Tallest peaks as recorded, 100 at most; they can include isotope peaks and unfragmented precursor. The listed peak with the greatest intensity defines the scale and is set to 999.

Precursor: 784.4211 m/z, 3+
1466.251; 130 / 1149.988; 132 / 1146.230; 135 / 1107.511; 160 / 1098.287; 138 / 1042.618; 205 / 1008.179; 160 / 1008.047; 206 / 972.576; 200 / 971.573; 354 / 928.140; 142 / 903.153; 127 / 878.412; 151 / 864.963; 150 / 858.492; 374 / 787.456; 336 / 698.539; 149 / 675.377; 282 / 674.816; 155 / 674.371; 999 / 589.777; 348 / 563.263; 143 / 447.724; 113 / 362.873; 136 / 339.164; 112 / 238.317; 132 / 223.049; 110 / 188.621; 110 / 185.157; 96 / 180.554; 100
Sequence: TGYNVNEVFTAIALAIPETSLK
Estimated probability: 0.60
Neutral mass: 2350.241 Da
Peak annotations:
674.371	y6
675.377	y6 isotope
787.456	y7
858.492	y8
971.573	y9
972.576	y9 isotope
1042.618	y10
1107.511	b10-H2O

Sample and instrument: The sample comes from Thermochaetoides thermophila. The sample: material: purified mitochondrial complex I. Protease used: trypsin. The mass spectrometer used was Orbitrap Fusion Lumos, with HCD as the fragmentation method.